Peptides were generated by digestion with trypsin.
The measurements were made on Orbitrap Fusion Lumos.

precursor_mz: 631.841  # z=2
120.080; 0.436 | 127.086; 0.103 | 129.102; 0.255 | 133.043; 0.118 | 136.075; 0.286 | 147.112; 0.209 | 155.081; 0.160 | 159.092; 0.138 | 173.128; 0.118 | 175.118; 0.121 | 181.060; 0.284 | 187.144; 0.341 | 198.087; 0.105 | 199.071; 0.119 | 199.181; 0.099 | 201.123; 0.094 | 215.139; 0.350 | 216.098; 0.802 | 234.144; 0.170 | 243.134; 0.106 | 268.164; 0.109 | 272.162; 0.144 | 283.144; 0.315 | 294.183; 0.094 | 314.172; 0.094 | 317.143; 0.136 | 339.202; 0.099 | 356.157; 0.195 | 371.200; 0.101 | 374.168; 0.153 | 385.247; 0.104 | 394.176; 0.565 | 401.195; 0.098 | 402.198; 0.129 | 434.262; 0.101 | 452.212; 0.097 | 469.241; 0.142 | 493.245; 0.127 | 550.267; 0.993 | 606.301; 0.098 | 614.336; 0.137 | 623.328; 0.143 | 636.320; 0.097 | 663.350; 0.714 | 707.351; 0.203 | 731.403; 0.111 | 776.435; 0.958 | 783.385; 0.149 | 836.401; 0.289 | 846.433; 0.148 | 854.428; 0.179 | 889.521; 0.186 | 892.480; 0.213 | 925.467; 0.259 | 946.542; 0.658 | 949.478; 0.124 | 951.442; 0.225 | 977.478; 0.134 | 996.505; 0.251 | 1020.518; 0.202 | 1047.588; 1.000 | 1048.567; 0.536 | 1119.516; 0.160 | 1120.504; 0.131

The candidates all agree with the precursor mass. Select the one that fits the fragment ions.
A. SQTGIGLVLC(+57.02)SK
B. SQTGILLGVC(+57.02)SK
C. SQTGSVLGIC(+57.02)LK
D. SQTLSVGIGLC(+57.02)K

Chosen: B (SQTGILLGVC(+57.02)SK). Matched b and y ion counts: 10 for A, 13 for B, 7 for C and 5 for D.

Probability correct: 99%
Fragment ions: 147.112 [y1+]; 234.144 [y2+]; 394.176 [y3+]; 493.245 [y4+]; 550.267 [y5+]; 663.350 [y6+]; 776.435 [y7+]; 889.521 [y8+]; 946.542 [y9+]; 1047.588 [y10+]; 216.098 [b2+]; 317.143 [b3+]; 374.168 [b4+]; 129.102 [y1-H2O+]; 198.087 [b2-H2O+]; 199.071 [b2-NH3+]; 356.157 [b4-H2O+]; 469.241 [b5-H2O+]; 623.328 [prec-NH3++]; 272.162 [internal-TGI]; 385.247 [internal-TGIL]; 133.043 [Imm-C(cam)]
Likely co-fragmented peptide: GPLAAAFSSSEVK, 2+, precursor 632.33. Ions: 155.081 [b2+]; 268.164 [b3+]; 339.202 [b4+]; 636.320 [y6+]; 783.385 [y7+]; 854.428 [y8+]; 925.467 [y9+]; 996.505 [y10+]